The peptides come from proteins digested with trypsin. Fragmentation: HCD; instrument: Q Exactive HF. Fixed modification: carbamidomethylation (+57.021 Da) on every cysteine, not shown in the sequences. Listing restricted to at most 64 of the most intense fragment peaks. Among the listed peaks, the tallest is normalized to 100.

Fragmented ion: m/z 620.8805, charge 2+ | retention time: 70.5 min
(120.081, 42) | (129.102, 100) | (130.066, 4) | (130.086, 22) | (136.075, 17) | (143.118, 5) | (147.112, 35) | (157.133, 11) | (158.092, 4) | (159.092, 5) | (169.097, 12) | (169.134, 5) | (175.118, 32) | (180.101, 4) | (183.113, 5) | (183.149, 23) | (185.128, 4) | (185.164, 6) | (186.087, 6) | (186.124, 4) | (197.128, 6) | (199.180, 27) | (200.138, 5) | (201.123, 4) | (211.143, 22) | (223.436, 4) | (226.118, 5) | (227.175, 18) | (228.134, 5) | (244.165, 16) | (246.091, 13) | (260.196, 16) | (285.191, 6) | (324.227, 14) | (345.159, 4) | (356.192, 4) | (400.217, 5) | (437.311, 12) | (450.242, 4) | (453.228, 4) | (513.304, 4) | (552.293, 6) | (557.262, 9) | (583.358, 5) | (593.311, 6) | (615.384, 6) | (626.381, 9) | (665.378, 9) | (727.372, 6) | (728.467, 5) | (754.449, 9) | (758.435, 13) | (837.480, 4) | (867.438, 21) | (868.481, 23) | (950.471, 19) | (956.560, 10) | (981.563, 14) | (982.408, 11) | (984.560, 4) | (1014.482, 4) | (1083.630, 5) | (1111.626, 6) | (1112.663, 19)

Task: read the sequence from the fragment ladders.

The precursor ion at m/z 620.8805 carries charge 2+, so its neutral mass is 1239.746 Da.

y ions: C-terminus first, starting mass water plus a proton (19.018):
y1 147.112: +128.094 = K
y2 260.196: +113.084 = L/I
y 615.384: +355.188 = a gap, not read here
y 728.467: +113.083 = L/I
y 956.560: +228.093 = a gap that may be D + L/I, or E + V, or M + P, or N + N (this step gives no order)
y 1112.663: +156.103 = a gap that may be R, or G + V (this step gives no order)
From the final y ion to the whole peptide (MH+): 128.09 = K

From a start of one proton (1.007), the b ions read from the N-terminal end:
b2 186.124: +185.117 = a gap that may be G + K (this step gives no order)
b3 285.191: +99.067 = V
b4 400.217: +115.026 = D
b5 513.304: +113.087 = L/I
b6 626.381: +113.077 = L/I
b7 754.449: +128.068 = Q
b8 868.481: +114.032 = N
b9 981.563: +113.082 = L/I
What remains between the final b ion and the whole peptide (MH+, less water)? 241.18 = a gap that may be K + L/I (this step gives no order)

Across the two ladders, b 186.124 to the complement of y 1112.663: 57.03 = G

The matched peptide is KGVDLLQNLIK, calculated mass 1239.755 Da. Telling L from I takes more than these masses.

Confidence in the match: 99%
Peak labels: 129.10 y1-H2O | 130.09 y1-NH3 | 147.11 y1 | 169.10 b2-NH3 | 186.12 b2 | 260.20 y2 | 285.19 b3 | 356.19 int LQN | 400.22 b4 | 513.30 b5 | 615.38 y5 | 626.38 b6 | 728.47 y6 | 754.45 b7 | 868.48 b8 | 956.56 y8 | 981.56 b9 | 1112.66 y10
Probable second peptide in the scan: LLM(ox)SDIVFMR, charge 2, m/z 620.82; its peaks: 175.12 y1 | 227.18 b2 | 453.23 y3 | 552.29 y4 | 665.38 y5 | 867.44 y7